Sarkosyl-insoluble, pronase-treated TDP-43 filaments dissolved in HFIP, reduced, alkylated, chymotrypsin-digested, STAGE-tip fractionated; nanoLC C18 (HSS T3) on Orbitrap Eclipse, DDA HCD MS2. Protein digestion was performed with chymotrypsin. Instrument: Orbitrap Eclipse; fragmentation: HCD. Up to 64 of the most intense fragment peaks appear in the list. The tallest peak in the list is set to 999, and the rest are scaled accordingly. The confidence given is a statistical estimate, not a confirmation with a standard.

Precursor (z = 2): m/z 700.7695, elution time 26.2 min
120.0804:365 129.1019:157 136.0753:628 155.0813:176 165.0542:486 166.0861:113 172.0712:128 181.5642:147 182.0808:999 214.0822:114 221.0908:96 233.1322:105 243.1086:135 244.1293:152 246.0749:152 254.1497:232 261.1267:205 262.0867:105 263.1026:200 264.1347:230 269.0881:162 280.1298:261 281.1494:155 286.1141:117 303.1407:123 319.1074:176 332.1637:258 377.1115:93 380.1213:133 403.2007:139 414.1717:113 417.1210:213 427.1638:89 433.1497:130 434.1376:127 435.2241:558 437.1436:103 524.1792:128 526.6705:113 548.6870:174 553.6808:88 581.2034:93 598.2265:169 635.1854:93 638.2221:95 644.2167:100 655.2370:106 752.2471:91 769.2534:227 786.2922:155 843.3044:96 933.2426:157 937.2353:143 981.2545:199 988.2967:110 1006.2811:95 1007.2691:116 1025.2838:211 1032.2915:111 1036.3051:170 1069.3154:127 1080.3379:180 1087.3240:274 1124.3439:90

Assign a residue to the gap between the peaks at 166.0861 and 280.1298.
Difference 114.0437, in line with asparagine (N) (residue mass 114.0429).

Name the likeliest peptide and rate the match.
GNNQGSNMGGGM(ox)NF
Confidence: 0.99

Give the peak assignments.
120.0804: imm. F, 280.1298: y2, 263.1026: y2-NH3, 598.2265: y6, 269.0881: b3-NH3, 524.1792: y5-NH3, 172.0712: b2, 286.1141: b3, 166.0861: y1, 414.1717: b4, 655.2370: b7-NH3, 843.3044: y8, 581.2034: y6-NH3, 427.1638: y3